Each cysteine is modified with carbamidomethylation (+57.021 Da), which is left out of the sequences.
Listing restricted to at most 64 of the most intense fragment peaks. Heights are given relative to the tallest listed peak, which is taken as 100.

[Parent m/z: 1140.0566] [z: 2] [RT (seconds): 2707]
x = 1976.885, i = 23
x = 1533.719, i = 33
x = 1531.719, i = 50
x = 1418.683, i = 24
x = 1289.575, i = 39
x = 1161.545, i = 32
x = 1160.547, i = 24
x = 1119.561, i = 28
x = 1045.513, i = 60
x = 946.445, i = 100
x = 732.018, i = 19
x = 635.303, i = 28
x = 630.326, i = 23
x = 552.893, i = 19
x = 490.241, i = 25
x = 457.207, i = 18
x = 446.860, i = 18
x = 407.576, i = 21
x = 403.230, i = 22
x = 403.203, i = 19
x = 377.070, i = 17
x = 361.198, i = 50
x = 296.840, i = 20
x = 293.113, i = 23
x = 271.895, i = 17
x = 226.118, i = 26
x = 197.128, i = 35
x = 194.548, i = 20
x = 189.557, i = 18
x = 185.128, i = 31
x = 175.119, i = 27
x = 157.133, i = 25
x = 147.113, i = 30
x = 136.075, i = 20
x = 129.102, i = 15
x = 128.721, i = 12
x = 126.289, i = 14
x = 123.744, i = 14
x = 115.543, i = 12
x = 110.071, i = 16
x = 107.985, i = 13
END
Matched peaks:
175.119  y1 +R
361.198  y2 +W
490.241  y3 +E
946.445  y7
1045.513  y8 +V
1160.547  y9 +D
1289.575  y10 +E
1531.719  y12 +NK
185.128  b2 +AL
635.303  b6
1119.561  b10
157.133  a2
197.128  internal-VP
136.075  immonium Y
1161.545  y9 isotope
Possible identities:
#1 ALETGYINKEDVPMLDEWR, probability 0.99
PTMs: none
Elemental formula: C101H155N25O33S
Mass error: +2.0 ppm
Matched intensity: 53%
Organism: Prevotella intermedia
Measured neutral mass: 2278.099 Da

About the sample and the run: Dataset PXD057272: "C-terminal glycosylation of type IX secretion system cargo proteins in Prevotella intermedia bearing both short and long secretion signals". Sample source (organism): Prevotella intermedia ATCC 25611 = DSM 20706. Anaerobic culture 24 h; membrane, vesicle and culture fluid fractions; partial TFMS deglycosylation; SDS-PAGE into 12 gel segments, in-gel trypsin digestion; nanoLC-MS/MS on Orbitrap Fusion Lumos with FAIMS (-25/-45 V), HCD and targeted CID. Sample details: strain: ATCC 25611; medium: brain-heart infusion and tryptic soy broth with hemin, vitamin K and cysteine; time: 24 h growth. The enzyme used for digestion was trypsin. Analysis was carried out on Orbitrap Fusion Lumos.